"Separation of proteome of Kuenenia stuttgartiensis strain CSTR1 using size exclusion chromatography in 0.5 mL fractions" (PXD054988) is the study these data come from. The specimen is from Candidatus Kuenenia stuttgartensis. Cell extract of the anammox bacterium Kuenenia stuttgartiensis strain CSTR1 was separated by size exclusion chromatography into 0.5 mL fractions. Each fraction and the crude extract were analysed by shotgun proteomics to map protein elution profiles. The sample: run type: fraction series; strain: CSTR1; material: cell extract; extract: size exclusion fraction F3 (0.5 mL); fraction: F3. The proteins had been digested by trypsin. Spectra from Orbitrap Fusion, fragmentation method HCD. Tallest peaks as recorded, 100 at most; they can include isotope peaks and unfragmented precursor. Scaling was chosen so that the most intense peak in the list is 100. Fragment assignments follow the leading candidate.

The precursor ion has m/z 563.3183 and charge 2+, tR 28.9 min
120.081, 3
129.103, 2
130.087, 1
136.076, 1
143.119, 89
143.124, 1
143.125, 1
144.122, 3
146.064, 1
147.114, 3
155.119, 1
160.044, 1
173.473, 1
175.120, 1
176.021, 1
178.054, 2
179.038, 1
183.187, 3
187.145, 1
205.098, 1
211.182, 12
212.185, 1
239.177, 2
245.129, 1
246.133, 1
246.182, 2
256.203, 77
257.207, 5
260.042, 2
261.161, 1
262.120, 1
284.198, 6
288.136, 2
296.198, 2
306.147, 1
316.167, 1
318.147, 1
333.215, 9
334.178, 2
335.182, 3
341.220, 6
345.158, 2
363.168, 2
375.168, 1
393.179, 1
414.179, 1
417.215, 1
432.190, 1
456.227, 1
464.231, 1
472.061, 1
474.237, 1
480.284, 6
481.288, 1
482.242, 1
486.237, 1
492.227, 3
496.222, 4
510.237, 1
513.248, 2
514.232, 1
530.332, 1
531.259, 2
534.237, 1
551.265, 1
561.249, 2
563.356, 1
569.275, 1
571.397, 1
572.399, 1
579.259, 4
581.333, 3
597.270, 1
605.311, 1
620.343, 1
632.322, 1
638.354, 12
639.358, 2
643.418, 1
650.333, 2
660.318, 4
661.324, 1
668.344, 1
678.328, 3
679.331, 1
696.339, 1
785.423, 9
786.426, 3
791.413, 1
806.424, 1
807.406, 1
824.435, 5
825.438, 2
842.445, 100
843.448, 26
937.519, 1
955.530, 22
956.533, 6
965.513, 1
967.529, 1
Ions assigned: 147.114 y1, 246.182 y2, 333.215 y3, 480.284 y4, 581.333 y5, 638.354 y6, 785.423 y7, 842.445 y8, 955.530 y9, 284.198 b2, 341.220 b3, 129.103 y1-H2O, 130.087 y1-NH3, 620.343 y6-H2O, 824.435 y8-H2O, 937.519 y9-H2O, 143.119 a1, 256.203 a2, 205.098 internal-GF, 262.120 internal-GFG, 288.136 internal-FGT-H2O, 306.147 internal-FGT, 316.167 internal-FSV-H2O, 334.178 internal-FSV, 363.168 internal-GFGT, 393.179 internal-GTFS, 120.081 immonium F, 144.122 a1 isotope, 257.207 a2 isotope, 481.288 y4 isotope, 639.358 y6 isotope, 786.426 y7 isotope, 825.438 y8-H2O isotope, 843.448 y8 isotope, 956.533 y9 isotope
Peptide matches:
#1 [Carbamidomethyl]-LIGFGTFSVK (0.85)
Modifications: carbamidomethylation on the N-terminus
Chemical formula: C54H84N12O14
Monoisotopic mass: 1124.6230 Da
Share of listed intensity explained: 81%
Cleavages seen: 9 of 9
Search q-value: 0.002
Precursor neutral mass: 1124.622 Da
Residues whose order the peaks leave open: none